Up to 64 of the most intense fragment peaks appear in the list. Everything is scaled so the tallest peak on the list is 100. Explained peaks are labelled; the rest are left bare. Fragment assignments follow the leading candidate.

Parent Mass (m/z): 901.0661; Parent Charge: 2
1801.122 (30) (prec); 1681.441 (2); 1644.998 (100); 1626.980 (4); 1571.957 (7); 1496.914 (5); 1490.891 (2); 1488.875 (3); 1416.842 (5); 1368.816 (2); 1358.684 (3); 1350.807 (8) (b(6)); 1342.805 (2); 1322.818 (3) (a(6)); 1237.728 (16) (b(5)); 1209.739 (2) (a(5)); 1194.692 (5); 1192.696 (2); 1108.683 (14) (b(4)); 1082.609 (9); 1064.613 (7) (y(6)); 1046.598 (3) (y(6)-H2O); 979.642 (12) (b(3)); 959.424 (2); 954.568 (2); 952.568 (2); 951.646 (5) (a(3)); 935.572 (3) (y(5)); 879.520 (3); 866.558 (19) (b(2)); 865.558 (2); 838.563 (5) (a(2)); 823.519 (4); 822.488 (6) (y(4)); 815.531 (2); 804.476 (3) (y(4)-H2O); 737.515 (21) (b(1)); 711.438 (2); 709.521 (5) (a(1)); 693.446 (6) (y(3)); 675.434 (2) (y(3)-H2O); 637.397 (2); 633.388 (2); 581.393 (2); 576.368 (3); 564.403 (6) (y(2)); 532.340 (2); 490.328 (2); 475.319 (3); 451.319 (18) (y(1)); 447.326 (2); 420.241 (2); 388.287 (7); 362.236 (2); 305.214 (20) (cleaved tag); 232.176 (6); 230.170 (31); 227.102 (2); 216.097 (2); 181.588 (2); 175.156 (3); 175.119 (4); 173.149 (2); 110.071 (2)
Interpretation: [TMTpro]-K[TMTpro]EIEELK[TMTpro] [0.45] or [TMTpro]-K[TMTpro]ELEELK[TMTpro] [0.30] or [TMTpro]-K[TMTpro]ELEEIK[TMTpro] [0.20]
The I/L forms fit the peaks equally well.
Precursor neutral mass: 1800.118 Da

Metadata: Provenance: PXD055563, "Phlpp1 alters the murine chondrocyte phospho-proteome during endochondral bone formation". The sample was obtained from Mus musculus. The sample: material: chondrocytes; extract: total protein (unenriched); fraction: 05. Proteins were proteolysed with trypsin. Instrument = Orbitrap Fusion Lumos.